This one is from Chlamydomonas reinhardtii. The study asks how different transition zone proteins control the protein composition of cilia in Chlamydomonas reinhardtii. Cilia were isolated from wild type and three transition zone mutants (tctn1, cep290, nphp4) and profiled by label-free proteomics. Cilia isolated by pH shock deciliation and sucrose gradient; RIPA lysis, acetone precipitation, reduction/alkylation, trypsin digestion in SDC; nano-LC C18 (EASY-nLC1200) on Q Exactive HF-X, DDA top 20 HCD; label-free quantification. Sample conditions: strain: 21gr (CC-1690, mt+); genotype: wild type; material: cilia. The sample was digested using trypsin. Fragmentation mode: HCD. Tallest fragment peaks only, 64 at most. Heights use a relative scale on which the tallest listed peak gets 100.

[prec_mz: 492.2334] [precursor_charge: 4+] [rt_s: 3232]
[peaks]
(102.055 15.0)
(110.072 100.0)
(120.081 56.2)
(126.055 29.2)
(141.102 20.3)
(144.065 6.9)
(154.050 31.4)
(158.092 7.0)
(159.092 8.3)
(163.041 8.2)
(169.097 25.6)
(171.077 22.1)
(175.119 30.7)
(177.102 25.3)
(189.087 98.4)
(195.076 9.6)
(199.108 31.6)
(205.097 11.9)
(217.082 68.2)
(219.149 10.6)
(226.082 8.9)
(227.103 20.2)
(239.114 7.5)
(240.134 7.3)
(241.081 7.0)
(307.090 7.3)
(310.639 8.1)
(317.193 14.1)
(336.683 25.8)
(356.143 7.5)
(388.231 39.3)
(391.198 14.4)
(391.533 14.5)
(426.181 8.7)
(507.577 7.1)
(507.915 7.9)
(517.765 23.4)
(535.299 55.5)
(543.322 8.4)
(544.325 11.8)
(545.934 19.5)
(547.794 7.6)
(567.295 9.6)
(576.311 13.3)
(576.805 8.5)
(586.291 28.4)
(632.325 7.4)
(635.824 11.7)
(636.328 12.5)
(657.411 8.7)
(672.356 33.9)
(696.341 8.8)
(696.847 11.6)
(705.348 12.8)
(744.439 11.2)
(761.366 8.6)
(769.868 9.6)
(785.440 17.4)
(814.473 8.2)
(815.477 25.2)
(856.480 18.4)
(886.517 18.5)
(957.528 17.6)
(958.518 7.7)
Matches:
#1 SENPEEEGHTALHFAAAR, 0.99
PTMs: none
Calculated monoisotopic mass: 1964.8977 Da
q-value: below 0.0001
Species: Chlamydomonas reinhardtii
Neutral mass: 1964.904 Da
Residues whose order the peaks leave open: S1-E2
Peak assignments:
- imm(H), 110.072
- a2, 189.087
- b2, 217.082
- imm(F), 120.081
- y5, 535.299
- y4, 388.231
- y6, 672.356
- int(PE-CO), 199.108
- y1, 175.119
- y6++, 336.683
- int(PE), 227.103
- y15+++, 545.934
- y8, 856.480
- y9, 957.528
- y7, 785.440
- imm(E), 102.055
- y3, 317.193
- y11++, 576.311
- y13++, 705.348
- y13-H2O++ M+1, 696.847
- y14++, 769.868
- y13-H2O++, 696.341
- y10++, 547.794
- int(HT), 239.114
- int(PEE), 356.143
- y1-NH3, 158.092